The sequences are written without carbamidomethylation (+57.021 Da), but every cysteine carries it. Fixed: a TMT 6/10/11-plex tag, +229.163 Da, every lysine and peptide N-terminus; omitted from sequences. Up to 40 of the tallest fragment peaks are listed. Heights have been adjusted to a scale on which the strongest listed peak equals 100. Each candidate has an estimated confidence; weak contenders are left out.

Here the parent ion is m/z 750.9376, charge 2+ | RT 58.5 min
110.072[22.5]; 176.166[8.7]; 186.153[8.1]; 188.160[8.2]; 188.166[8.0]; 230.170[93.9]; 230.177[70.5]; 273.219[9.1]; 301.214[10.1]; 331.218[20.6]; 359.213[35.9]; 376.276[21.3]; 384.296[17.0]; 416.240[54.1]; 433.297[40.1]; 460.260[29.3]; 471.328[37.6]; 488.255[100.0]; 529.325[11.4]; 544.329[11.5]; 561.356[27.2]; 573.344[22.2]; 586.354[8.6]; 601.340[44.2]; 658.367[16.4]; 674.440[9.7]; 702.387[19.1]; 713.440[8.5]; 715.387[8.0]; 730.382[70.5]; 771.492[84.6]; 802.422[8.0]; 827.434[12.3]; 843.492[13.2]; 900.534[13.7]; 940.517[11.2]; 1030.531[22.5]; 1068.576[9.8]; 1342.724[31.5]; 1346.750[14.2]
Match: EEIEPLQGK (99%)
Modifications: only the fixed ones
Monoisotopic mass: 1499.8601 Da
Precursor mass error: +0.4 ppm
Explained intensity: 63%
Bond coverage: 8 of 8
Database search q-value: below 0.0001
From protein: Dystonin (DST, Q03001)
Taxon: Homo sapiens
Measured neutral mass: 1499.861 Da
Order taken from the database: none
Fragment assignments:
* 230.170 = intact tag
* 331.218 = a1
* 359.213 = b1
* 376.276 = y1
* 433.297 = y2
* 460.260 = a2
* 488.255 = b2
* 544.329 = y3-NH3
* 561.356 = y3
* 573.344 = a3
* 601.340 = b3
* 674.440 = y4
* 702.387 = a4
* 730.382 = b4
* 771.492 = y5
* 827.434 = b5
* 900.534 = y6
* 940.517 = b6
* 1068.576 = b7

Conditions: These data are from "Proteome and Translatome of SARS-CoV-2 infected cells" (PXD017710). The specimen is from Homo sapiens. Recorded for this sample: run type: fraction series; material: cells; fraction: 2. The protein sample was treated with trypsin for digestion. Recorded with HCD fragmentation (instrument: Q Exactive HF).